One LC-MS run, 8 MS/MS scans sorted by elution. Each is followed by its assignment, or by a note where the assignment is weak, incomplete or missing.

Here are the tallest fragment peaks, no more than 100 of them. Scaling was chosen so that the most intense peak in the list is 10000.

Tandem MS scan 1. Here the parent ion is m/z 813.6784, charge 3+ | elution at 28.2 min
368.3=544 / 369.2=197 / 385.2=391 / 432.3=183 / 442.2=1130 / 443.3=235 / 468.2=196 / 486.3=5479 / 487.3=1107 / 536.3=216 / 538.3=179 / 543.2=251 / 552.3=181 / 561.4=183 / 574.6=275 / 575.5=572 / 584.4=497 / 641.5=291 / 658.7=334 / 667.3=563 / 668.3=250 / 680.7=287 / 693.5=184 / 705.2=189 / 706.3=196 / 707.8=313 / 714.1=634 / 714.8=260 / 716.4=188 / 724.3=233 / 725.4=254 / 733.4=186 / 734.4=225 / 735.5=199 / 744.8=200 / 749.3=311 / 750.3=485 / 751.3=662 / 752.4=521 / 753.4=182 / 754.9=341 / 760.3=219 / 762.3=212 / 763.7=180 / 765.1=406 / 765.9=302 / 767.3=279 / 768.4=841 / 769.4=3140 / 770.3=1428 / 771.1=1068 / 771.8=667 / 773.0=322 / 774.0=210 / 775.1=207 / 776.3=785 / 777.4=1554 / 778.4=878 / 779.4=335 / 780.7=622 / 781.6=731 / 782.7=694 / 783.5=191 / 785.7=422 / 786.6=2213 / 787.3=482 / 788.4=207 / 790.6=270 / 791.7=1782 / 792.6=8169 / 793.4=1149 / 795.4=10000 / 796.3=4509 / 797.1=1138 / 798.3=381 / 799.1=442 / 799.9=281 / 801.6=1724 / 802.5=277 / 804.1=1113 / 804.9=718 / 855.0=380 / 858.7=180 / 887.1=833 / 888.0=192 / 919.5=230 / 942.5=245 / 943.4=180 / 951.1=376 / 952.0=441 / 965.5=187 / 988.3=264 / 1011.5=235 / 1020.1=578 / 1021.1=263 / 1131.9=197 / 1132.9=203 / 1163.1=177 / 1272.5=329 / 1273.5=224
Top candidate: IGETHEGASQM[Oxidation]DWM[Dioxidation]EQEKER 55% / IGETHEGASQM[Oxidation]DW[Dioxidation]MEQEKER 30%
The doubt is over which residue is modified.
Source protein: Elongation factor G (fusA, Q18CF4)
Organism: Clostridioides difficile
Neutral mass: 2438.013 Da
Peaks accounted for, taking the likeliest candidate: 887.1 y14++ | 1020.1 y16++ | 667.3 b6 | 724.3 b7 | 795.4 b8 | 1272.5 b12 | 777.4 b8-H2O | 668.3 b6 iso1 | 778.4 b8-H2O iso1 | 796.3 b8 iso1 | 1273.5 b12 iso1

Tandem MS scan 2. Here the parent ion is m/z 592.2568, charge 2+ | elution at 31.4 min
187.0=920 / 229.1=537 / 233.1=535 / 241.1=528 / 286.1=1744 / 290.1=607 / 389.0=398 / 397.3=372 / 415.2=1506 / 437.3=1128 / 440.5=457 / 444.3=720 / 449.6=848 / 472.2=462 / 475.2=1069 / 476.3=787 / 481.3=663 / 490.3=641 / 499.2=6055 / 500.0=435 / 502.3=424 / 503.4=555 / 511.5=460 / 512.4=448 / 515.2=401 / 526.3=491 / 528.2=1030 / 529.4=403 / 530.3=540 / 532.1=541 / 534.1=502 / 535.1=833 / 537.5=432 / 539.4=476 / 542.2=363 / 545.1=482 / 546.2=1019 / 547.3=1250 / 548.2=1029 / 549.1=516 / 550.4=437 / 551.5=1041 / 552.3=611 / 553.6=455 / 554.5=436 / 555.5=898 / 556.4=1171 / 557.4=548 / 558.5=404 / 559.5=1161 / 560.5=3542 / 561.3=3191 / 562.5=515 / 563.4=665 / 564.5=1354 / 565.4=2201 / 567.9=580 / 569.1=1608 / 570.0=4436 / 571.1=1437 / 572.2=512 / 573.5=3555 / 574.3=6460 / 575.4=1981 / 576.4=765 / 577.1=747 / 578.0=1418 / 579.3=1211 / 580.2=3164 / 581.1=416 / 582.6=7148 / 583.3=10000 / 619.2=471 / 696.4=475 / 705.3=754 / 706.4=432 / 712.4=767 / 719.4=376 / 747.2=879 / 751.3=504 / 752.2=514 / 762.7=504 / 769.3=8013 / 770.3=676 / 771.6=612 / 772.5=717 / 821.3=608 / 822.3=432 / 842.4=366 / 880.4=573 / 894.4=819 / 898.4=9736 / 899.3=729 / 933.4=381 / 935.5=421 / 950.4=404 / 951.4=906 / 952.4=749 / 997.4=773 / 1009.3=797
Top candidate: DAVEGM[Oxidation]QFDR 99%
Calculated monoisotopic mass: 1182.4975 Da
Error: +1.3 ppm
Source protein: Chaperonin GroEL (groEL, Q18CT5)
Organism: Clostridioides difficile
Neutral mass: 1182.499 Da
Peaks accounted for: 290.1 y2 | 437.3 y3 | 565.4 y4 | 769.3 y6 | 898.4 y7 | 449.6 y7++ | 997.4 y8 | 499.2 y8++ | 535.1 y9++ | 187.0 b2 | 286.1 b3 | 415.2 b4 | 472.2 b5 | 619.2 b6 | 747.2 b7 | 894.4 b8 | 547.3 y4-H2O | 751.3 y6-H2O | 880.4 y7-H2O | 583.3 p-H2O++ | 770.3 y6 iso1 | 899.3 y7 iso1

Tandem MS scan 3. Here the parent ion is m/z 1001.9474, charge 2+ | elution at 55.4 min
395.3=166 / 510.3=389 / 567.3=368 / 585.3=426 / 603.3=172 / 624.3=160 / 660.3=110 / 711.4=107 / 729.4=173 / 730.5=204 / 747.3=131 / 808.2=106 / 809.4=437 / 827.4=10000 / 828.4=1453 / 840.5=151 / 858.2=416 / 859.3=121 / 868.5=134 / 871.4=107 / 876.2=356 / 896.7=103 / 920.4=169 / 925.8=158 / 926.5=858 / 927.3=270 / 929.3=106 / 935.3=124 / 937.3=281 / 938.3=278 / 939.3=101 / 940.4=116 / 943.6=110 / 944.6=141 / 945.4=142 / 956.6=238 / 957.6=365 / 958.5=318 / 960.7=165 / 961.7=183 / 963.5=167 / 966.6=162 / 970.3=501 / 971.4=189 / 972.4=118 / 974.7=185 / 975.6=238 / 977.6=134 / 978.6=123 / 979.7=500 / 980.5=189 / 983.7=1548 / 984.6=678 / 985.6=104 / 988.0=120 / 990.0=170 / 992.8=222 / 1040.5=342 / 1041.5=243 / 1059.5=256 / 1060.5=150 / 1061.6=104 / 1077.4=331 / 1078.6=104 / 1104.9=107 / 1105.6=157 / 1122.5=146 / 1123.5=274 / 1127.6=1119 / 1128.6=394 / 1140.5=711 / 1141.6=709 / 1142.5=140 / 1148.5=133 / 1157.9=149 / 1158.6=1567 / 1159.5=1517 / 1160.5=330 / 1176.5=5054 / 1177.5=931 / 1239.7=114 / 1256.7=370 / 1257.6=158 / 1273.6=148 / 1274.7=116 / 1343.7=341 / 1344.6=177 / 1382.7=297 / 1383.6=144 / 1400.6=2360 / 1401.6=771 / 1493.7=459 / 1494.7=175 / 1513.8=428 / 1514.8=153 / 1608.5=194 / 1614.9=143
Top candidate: N[Deamidated]GESTIGSESNVPGYDTFK 98%
Calculated monoisotopic mass: 2001.8803 Da
Error: -0.0 ppm
Source protein: Cell wall binding protein cwp13 (cwp13, Q186V9)
Organism: Clostridioides difficile
Neutral mass: 2001.880 Da
Peaks accounted for: 510.3 y4 | 827.4 y7 | 926.5 y8 | 1040.5 y9 | 1127.6 y10 | 1343.7 y12 | 1400.6 y13 | 1513.8 y14 | 1077.4 b11 | 1176.5 b12 | 1493.7 b15 | 809.4 y7-H2O | 1382.7 y13-H2O | 585.3 b6-H2O | 1059.5 b11-H2O | 1158.6 b12-H2O | 828.4 y7 iso1 | 1041.5 y9 iso1 | 1060.5 b11-H2O iso1 | 1078.6 b11 iso1 | 1128.6 y10 iso1 | 1177.5 b12 iso1 | 1344.6 y12 iso1 | 1401.6 y13 iso1 | 1494.7 b15 iso1 | 1514.8 y14 iso1

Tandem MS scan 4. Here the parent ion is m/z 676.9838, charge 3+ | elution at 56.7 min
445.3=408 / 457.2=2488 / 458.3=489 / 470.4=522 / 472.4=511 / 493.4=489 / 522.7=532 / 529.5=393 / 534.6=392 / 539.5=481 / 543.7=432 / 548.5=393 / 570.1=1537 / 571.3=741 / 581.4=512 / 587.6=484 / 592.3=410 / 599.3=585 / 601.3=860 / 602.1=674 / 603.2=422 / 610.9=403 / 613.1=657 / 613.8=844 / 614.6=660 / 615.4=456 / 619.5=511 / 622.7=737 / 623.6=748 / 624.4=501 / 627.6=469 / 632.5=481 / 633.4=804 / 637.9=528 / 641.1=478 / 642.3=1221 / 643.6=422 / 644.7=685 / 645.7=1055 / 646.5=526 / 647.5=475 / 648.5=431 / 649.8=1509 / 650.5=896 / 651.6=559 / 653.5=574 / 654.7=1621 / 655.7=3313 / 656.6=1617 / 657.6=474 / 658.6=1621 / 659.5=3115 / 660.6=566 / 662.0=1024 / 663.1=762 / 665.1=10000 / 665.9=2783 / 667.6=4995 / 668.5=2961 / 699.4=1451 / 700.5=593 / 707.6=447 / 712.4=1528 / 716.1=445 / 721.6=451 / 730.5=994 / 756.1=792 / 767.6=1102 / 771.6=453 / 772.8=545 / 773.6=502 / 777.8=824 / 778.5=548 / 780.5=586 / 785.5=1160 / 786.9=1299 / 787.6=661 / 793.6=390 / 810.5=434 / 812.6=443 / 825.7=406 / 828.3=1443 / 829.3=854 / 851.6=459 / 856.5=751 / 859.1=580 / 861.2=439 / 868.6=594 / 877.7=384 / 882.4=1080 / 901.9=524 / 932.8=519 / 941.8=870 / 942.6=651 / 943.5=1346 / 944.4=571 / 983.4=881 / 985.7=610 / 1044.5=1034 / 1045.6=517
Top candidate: EKLVESVAETDEELM[Dioxidation]M[Oxidation]K 90%
Calculated monoisotopic mass: 2027.9279 Da
Error: +0.8 ppm
Source protein: Elongation factor G (fusA, Q18CF4)
Organism: Clostridioides difficile
Neutral mass: 2027.930 Da
Peaks accounted for: 457.2 y3 | 570.1 y4 | 699.4 y5 | 828.3 y6 | 943.5 y7 | 1044.5 y8 | 470.4 b4 | 599.3 b5 | 785.5 b7 | 856.5 b8 | 601.3 b11++ | 665.9 b12++ | 730.5 b13++ | 786.9 b14++ | 458.3 y3 iso1 | 571.3 y4 iso1 | 700.5 y5 iso1 | 829.3 y6 iso1 | 944.4 y7 iso1 | 1045.6 y8 iso1

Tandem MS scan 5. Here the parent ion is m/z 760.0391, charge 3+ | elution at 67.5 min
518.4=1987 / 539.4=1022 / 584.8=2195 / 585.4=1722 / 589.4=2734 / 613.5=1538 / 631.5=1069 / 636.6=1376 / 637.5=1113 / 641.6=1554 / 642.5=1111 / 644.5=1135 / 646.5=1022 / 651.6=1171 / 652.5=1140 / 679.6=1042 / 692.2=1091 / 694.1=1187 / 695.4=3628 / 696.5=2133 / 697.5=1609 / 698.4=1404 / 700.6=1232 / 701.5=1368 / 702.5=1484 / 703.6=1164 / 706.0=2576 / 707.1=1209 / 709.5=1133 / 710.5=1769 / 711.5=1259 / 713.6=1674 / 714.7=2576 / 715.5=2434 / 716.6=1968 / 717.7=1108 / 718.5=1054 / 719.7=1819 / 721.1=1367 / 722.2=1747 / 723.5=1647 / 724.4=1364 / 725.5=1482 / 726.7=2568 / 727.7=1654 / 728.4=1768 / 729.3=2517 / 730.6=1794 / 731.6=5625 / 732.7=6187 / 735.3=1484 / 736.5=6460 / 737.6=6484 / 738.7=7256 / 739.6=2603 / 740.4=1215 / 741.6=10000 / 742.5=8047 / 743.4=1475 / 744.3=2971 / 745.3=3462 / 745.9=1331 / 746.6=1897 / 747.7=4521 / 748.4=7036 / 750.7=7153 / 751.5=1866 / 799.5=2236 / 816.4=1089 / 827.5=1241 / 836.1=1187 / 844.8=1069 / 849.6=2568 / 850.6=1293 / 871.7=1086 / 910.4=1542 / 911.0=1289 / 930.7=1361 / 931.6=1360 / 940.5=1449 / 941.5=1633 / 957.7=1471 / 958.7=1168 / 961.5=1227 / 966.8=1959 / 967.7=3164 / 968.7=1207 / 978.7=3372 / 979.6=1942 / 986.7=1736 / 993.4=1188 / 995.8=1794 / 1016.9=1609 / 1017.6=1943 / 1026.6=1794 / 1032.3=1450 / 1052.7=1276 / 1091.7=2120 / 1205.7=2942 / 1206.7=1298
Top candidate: QSKN[Deamidated]PNM[Oxidation]PTGDIEIFATELR 30% / QSKNPN[Deamidated]M[Oxidation]PTGDIEIFATELR 20% / QSKNPNM[Oxidation]PTGDIEIFATELR selected as M+1 20% / Q[Deamidated]SKNPNM[Oxidation]PTGDIEIFATELR 5%
Neutral mass: 2277.095 Da
Peaks accounted for, taking the likeliest candidate: 518.4 y4 | 589.4 y5 | 736.5 y6 | 849.6 y7 | 978.7 y8 | 1091.7 y9 | 731.6 y13++ | 1032.3 y18++ | 1052.7 b19++ | 850.6 y7 iso1 | 979.6 y8 iso1

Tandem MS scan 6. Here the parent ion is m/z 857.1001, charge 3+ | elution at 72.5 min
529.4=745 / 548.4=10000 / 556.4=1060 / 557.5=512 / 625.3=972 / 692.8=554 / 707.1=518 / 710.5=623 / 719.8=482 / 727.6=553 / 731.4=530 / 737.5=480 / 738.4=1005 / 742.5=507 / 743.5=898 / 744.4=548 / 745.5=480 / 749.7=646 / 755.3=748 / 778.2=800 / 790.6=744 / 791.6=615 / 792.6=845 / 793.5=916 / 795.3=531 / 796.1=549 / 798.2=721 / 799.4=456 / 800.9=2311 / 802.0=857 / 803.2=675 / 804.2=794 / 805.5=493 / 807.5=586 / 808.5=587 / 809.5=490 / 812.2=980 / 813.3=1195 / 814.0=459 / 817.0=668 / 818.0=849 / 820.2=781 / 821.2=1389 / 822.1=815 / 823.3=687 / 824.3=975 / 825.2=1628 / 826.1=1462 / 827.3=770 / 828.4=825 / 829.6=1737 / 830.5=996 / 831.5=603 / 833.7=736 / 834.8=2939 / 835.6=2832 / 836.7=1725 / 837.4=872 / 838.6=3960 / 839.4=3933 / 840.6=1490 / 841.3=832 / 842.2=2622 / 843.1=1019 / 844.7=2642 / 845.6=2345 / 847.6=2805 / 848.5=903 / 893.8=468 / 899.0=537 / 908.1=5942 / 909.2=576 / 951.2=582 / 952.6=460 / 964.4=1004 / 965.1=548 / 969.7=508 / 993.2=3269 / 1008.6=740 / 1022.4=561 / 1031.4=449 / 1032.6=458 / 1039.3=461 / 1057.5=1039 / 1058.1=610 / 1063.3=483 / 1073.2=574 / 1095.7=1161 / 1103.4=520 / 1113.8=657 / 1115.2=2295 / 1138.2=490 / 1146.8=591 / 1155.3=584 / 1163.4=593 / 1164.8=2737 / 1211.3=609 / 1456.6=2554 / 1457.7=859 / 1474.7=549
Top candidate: QLVDEGIVDGW[Dioxidation]DDPRVPTISGIR 40%
Neutral mass: 2568.278 Da
Peaks accounted for: 743.5 y7 | 1095.7 y10 | 548.4 y10++ | 800.9 y14++ | 908.1 y16++ | 964.4 y17++ | 993.2 y18++ | 1057.5 y19++ | 1115.2 y20++ | 1164.8 y21++ | 755.3 b7 | 1474.7 b13 | 625.3 b6-NH3 | 837.4 b8-NH3 | 1456.6 b13-H2O | 744.4 y7 iso1 | 1457.7 b13-H2O iso1

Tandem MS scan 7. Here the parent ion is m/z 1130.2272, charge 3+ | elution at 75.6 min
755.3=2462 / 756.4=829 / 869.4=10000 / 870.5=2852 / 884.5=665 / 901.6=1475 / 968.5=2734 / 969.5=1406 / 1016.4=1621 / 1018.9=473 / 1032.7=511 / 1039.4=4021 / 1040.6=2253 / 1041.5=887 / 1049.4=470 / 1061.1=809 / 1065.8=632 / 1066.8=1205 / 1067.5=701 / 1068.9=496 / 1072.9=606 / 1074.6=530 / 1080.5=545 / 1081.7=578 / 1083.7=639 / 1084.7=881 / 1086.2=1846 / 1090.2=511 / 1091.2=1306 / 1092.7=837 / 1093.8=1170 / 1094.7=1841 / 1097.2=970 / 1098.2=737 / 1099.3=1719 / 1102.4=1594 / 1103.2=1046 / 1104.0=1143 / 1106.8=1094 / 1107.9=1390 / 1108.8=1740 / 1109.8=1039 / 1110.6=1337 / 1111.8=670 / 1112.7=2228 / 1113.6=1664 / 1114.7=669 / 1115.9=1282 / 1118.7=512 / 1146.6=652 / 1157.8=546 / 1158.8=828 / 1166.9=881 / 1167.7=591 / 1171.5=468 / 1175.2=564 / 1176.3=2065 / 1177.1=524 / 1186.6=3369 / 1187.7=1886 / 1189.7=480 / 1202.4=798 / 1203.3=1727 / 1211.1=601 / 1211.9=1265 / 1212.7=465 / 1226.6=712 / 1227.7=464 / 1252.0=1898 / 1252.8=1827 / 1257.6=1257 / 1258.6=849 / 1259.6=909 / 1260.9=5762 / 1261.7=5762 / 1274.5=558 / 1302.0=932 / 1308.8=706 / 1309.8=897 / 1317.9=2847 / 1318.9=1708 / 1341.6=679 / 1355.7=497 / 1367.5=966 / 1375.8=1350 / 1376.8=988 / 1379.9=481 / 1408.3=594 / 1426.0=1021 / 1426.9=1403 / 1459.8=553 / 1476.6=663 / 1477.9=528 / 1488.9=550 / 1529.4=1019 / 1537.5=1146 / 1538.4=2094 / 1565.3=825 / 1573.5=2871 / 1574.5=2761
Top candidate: ALVM[Oxidation]KPIDTQLDTELDNW[Dioxidation]AFAVNPDEVAPK 35%
Neutral mass: 3387.660 Da
Peaks accounted for: 755.3 y7 | 869.4 y8 | 1039.4 y10 | 1186.6 y11 | 1257.6 y12 | 884.5 b8 | 1226.6 b11 | 1341.6 b12 | 1066.8 b18++ | 1211.1 b21++ | 1260.9 b22++ | 1317.9 b23++ | 1573.5 b28++ | 968.5 y9 or b9-NH3 | 756.4 y7 iso1 | 870.5 y8 iso1 | 1040.6 y10 iso1 | 1187.7 y11 iso1 | 1227.7 b11 iso1 | 1258.6 y12 iso1

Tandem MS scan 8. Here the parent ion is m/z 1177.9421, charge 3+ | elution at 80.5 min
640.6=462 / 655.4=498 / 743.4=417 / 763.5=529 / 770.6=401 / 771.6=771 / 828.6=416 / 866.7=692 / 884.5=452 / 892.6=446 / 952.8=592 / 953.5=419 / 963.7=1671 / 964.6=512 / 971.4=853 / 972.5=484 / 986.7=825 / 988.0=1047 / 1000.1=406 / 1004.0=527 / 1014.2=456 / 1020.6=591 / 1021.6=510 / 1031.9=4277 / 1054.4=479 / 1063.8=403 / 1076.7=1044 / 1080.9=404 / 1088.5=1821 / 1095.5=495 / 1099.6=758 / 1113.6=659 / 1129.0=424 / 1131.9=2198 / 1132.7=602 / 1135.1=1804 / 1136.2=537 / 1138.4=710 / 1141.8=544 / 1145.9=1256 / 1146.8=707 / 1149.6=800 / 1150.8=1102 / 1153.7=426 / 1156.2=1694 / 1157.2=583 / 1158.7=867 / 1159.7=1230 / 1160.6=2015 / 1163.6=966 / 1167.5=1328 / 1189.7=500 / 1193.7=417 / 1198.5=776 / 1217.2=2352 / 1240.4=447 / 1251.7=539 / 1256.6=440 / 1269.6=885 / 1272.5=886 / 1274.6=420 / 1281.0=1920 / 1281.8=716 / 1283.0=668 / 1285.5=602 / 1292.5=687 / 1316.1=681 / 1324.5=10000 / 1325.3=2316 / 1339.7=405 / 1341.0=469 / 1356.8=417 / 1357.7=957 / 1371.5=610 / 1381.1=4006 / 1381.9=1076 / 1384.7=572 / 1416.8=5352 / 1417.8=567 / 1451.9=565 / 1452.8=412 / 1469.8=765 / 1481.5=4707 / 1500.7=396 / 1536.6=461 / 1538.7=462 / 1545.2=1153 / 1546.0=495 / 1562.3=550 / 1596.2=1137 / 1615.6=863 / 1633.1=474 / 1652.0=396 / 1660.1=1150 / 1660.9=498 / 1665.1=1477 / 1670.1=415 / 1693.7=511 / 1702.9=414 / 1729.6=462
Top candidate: none found
Neutral mass: 3530.804 Da

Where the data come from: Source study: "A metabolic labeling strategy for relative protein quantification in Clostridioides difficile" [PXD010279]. The sample analysed here came from Clostridioides difficile 630. The digest was prepared with trypsin. The measurements used LTQ Orbitrap Velos as the mass spectrometer and CID for fragmentation. Fragment tolerance: 0.5 m/z.